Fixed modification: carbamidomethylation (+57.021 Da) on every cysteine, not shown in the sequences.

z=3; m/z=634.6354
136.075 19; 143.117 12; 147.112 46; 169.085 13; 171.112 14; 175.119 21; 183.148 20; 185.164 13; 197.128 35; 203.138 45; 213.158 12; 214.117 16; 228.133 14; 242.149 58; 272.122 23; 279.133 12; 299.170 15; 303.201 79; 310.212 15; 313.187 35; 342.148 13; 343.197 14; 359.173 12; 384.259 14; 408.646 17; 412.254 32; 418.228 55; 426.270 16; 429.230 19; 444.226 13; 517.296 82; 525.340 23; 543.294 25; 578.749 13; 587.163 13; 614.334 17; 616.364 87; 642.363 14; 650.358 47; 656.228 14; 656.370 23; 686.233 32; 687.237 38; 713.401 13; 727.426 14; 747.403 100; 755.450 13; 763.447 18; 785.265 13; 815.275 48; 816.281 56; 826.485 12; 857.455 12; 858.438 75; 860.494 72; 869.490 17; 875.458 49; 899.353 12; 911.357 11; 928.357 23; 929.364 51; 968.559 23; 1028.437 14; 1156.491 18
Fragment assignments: 143.12 -> a2, 147.11 -> y1, 171.11 -> b2, 185.16 -> int. LV-CO, 213.16 -> int. LV, 228.13 -> int. VQ, 272.12 -> int. VDG, 303.20 -> y3, 359.17 -> int. VQM, 418.23 -> y4, 429.23 -> y8-H2O++, 517.30 -> y5, 587.16 -> b5, 616.36 -> y6, 686.23 -> b6, 747.40 -> y7, 815.28 -> b7, 857.46 -> y8-H2O, 858.44 -> y8-NH3, 875.46 -> y8, 928.36 -> b8
ID: LGFSEVELVQMVVDGVK with an iron(III) ion in place of three protons (+52.911 Da) (unlocalised) (probable)
Protein: Creatine kinase B-type (Ckb, Q04447); Residues: 342-358; Taxon: Mus musculus; Observed mass: 1900.884 Da

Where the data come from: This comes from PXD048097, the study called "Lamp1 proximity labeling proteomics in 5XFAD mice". The material is from Mus musculus. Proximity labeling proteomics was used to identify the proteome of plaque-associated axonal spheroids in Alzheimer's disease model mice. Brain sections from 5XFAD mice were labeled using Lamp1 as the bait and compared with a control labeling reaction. Experimental condition: treatment: proximity labeling with Lamp1 bait. Digestion of the proteins employed trypsin. Mass spectrometer: Q Exactive. Fragmentation method: HCD.